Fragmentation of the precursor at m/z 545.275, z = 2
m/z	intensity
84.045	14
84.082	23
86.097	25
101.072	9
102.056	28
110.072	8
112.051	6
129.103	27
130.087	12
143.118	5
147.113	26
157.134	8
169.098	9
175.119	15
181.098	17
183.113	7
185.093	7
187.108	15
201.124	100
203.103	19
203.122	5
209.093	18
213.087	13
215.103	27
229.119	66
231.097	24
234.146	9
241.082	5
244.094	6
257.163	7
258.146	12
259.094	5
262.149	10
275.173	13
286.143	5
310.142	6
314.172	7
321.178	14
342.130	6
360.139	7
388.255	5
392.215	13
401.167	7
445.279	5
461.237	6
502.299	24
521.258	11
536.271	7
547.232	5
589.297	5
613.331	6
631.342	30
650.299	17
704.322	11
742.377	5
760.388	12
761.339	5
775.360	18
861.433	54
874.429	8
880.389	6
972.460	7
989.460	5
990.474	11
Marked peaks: 147.113 y_1 +K; 275.173 y_2 +Q; 388.255 y_3 +L; 445.279 y_4 +G; 502.299 y_5 +G; 631.342 y_6 +E; 760.388 y_7 +E; 861.433 y_8 +T; 990.474 y_9 +E; 229.119 b_2 +VE; 129.103 y_1-H2O; 130.087 y_1-NH3; 257.163 y_2-H2O; 258.146 y_2-NH3; 613.331 y_6-H2O; 742.377 y_7-H2O; 972.460 y_9-H2O; 201.124 a_2; 536.271 precursor-H2O++; 203.103 int. ET-CO; 213.087 int. ET-H2O; 231.097 int. ET; 241.082 int. EE-H2O; 244.094 int. EGG; 259.094 int. EE; 342.130 int. ETE-H2O; 360.139 int. ETE; 84.045 immonium E-H2O; 84.082 immonium K-NH3; 86.097 immonium L/I; 101.072 immonium Q; 102.056 immonium E
Candidates:
1) VETEEGGLQK - high, 99%
Formula: C45H76N12O19
Monoisotopic mass: 1088.5350 Da
Share of listed intensity explained: 66%
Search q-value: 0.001
Taxon: Homo sapiens
Measured neutral mass: 1088.535 Da
Order not shown by the fragments: none

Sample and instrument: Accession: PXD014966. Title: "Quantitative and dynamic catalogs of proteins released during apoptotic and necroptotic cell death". Taxonomy: Homo sapiens. Sample details: treatment: vehicle (DMSO); time: 7 h; method: label-free. Proteolysis: trypsin. Fragmentation = HCD.